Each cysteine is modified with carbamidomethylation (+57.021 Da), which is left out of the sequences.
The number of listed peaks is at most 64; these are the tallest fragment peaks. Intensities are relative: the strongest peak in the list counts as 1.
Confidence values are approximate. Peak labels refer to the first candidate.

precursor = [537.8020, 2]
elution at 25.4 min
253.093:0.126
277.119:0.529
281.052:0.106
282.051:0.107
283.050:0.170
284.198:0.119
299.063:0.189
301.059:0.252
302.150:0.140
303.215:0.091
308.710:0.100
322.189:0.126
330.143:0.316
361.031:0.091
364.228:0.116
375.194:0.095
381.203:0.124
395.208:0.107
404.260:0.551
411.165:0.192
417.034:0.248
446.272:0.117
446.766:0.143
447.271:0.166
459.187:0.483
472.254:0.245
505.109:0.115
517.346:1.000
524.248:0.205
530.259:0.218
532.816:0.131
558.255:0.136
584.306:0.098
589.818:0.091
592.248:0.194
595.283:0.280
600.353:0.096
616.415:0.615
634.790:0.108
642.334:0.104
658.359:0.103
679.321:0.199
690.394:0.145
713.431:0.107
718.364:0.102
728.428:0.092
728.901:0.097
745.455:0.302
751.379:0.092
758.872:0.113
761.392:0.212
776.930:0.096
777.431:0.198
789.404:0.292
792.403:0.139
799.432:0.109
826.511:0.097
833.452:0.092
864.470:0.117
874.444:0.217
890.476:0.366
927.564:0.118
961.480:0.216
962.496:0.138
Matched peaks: 302.150 is a3; 303.215 is y2; 308.710 is y5++; 330.143 is b3; 364.228 is y6-H2O++; 404.260 is y3; 446.766 is y7++; 459.187 is b4; 517.346 is y4; 530.259 is a5; 558.255 is b5; 616.415 is y5; 728.428 is y6-NH3; 745.455 is y6
Best hit: (pyro)-QAFEVLTKR
P(correct): 0.99
PTMs: cyclisation to pyroglutamate on the N-terminus; Theoretical neutral mass: 1073.5869 Da; Protein: Large ribosomal subunit protein uL4 (rplD, Q1D774); Protein positions: 138-146; Species: Myxococcus xanthus; Neutral mass: 1073.589 Da
Likely co-fragmented peptide: SHADLAPYIDHTLLKPEAR (4+, m/z 537.54): 411.165 is b4; 472.254 is y4; 524.248 is b5; 595.283 is b6; 713.431 is y6; 826.511 is y7; 927.564 is y8

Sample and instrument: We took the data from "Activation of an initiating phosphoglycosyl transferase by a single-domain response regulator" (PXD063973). Taxon: Myxococcus xanthus DK 1622. Experimental condition: strain: DK1622 background; material: cells. Proteolytic enzyme: trypsin. Recorded with HCD fragmentation (instrument: Orbitrap Exploris 480).